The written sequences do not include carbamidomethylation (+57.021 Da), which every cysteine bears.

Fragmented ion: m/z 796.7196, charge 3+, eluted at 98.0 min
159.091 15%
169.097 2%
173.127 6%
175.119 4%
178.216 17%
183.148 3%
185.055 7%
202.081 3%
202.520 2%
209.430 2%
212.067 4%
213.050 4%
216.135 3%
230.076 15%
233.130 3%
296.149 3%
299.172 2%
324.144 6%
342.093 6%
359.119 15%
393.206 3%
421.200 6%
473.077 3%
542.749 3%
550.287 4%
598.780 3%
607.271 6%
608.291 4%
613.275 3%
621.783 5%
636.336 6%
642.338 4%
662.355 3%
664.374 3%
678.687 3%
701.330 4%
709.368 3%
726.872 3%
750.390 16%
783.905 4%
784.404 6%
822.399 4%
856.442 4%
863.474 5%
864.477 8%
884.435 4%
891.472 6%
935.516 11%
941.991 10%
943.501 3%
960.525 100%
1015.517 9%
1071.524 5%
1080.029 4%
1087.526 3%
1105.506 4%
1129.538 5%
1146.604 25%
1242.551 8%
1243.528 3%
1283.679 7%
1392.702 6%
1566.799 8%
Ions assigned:
  159.091 immonium W
  175.119 y1
  202.081 a2
  212.067 b2-H2O
  213.050 b2-NH3
  216.135 int SK
  230.076 b2
  296.149 int WH-CO
  299.172 int QGL
  324.144 int WH
  342.093 b3-NH3
  359.119 b3
  421.200 int PWH
  613.275 b10-NH3^2+
  621.783 b10^2+
  636.336 y5
  642.338 y10^2+
  726.872 y11-NH3^2+
  750.390 y6
  783.905 y12^2+
  784.404 y12^2+ iso1
  863.474 y7
  891.472 y14^2+
  941.991 y15^2+
  943.501 y8-NH3
  960.525 y8
  1015.517 y16^2+
  1071.524 y17-NH3^2+
  1080.029 y17^2+
  1105.506 b9
  1146.604 y9
  1242.551 b10
  1283.679 y10
  1566.799 y12
First choice: DNEFTSKPWHWPINYQGLR
Estimated confidence: 99%
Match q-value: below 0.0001; Protein: Protein O-mannosyl-transferase 2 (POMT2, Q9UKY4); Protein positions: 560-578; Organism: Homo sapiens; Neutral mass: 2387.137 Da; Residues the ladder does not order: D1-N2, S6-K7, P8-W9, Y15-L18

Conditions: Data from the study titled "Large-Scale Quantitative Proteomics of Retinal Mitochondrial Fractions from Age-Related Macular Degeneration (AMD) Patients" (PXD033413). Sample origin: Homo sapiens. The sample: material: retinal pigment epithelium, organelle-enriched fraction; clinical group: early AMD (Minnesota Grading System stage 2). The peptides come from proteins digested with trypsin. Which instrument? Orbitrap Fusion Lumos.